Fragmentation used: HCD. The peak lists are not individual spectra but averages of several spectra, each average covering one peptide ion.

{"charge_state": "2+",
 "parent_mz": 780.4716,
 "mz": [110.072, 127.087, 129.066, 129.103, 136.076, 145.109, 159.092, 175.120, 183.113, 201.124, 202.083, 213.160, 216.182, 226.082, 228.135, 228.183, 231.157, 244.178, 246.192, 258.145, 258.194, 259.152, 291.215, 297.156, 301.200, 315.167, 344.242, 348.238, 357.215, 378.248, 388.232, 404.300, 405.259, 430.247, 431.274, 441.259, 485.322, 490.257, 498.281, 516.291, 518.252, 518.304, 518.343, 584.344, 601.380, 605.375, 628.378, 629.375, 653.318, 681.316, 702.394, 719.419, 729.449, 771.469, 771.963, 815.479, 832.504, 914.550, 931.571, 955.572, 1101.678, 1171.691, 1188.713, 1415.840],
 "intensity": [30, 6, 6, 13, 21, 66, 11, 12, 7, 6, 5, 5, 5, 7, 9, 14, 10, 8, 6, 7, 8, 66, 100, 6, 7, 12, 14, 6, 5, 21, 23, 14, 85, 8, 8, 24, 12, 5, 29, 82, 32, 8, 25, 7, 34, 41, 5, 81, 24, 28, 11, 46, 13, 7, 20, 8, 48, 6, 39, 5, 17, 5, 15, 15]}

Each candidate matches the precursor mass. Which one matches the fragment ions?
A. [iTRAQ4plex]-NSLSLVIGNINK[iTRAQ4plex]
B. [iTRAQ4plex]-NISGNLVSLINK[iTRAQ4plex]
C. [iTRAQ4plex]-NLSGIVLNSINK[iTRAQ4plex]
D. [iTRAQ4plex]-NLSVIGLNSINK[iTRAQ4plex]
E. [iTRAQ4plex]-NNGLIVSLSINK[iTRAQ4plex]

C, which is [iTRAQ4plex]-NLSGIVLNSINK[iTRAQ4plex]. Tally of matched b and y ions: 5 for A, 7 for B, 13 for C, 10 for D and 6 for E.

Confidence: very high, 99%
Fragment matches:
145.109 whole tag
183.113 internal LS-H2O
201.124 internal LS
202.083 internal NS
213.160 internal IV
228.135 internal LN
231.157 a1
258.145 internal LSG
259.152 b1
291.215 y1
297.156 internal LNS-H2O
315.167 internal LNS
344.242 a2
357.215 internal SGIV
388.232 y2-NH3
405.259 y2
431.274 a3
441.259 b3-H2O
498.281 b4-H2O
516.291 b4
518.343 y3
601.380 a5
605.375 y4
629.375 b5
702.394 y5-NH3
719.419 y5
771.469 p-H2O^2
771.963 p-NH3^2
815.479 y6-NH3
832.504 y6
914.550 y7-NH3
931.571 y7
955.572 b8
1101.678 y9
1171.691 y10-NH3
1188.713 y10